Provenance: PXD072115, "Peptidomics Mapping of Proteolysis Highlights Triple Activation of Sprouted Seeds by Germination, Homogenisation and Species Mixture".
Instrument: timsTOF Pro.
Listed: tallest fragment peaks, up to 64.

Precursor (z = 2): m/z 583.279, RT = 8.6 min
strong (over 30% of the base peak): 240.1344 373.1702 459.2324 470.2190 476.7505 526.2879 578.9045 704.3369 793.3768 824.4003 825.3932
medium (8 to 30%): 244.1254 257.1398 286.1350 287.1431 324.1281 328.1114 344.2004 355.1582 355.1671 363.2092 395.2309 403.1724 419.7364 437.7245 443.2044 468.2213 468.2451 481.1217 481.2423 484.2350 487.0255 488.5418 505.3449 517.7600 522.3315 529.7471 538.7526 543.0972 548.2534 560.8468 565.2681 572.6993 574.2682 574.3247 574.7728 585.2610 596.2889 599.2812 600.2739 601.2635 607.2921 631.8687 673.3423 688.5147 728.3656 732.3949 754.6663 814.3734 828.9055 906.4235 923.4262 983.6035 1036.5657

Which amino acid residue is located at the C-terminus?
A, that is, alanine.

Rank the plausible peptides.
DKEPPHGTVDA [very high]

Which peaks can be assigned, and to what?
599.28  y6
793.38  y8
244.13  b2
373.17  b3
470.22  b4
704.34  b6
481.24  b9(2+)
538.75  b10(2+)
286.14  y3-18
355.16  b3-18
529.75  b10-18(2+)
574.27  precursor-18(2+)
574.77  precursor-17(2+)

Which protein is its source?
Seed biotin-containing protein SBP65 (LOC101504303, A0A1S2XET4, Cicer arietinum), residues 40 to 50.

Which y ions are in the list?
y6 and y8.

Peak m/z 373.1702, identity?
It is b3 at m/z 373.1702: the first 3 residues (DKE), charge 1+.

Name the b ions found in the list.
b2, b3, b4, b6, b9 and b10.